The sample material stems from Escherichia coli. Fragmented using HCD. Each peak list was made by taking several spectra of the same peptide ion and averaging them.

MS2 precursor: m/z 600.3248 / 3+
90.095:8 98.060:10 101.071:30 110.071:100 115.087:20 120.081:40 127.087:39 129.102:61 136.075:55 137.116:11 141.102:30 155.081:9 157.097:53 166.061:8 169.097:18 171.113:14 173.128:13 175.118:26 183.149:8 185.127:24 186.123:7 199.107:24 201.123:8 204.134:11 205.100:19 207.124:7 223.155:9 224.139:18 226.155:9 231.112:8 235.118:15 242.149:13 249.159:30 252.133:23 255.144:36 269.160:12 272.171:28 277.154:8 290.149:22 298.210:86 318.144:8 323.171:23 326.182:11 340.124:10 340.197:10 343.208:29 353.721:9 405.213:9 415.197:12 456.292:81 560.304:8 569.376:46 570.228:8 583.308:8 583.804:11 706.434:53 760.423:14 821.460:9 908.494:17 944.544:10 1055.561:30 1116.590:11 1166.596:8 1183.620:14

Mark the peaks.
[(175.118, "y1 +R"), (272.171, "y2 +P"), (343.208, "y3 +A"), (456.292, "y4 +I"), (569.376, "y5 +I"), (706.434, "y6 +H"), (353.721, "y6^2"), (821.460, "y7 +D"), (908.494, "y8 +S"), (1055.561, "y9 +F"), (1183.620, "y10 +Q"), (169.097, "b2 +AP"), (340.197, "b3 +K[Carbamyl]"), (252.133, "b4^2 +Y"), (255.144, "y2-NH3"), (326.182, "y3-NH3"), (1166.596, "y10-NH3"), (583.308, "y10-H2O^2"), (583.804, "y10-NH3^2"), (323.171, "b3-NH3"), (141.102, "a2"), (185.127, "int IA"), (242.149, "int IQ"), (249.159, "int YI-CO"), (269.160, "int PK[Carbamyl]"), (277.154, "int YI"), (298.210, "int IIA"), (340.124, "int SDH"), (405.213, "int YIQ"), (101.071, "imm Q"), (110.071, "imm H"), (120.081, "imm F"), (136.075, "imm Y")]

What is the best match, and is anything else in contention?
#1 APK[Carbamyl]YIQFSDHIIAPR: 0.95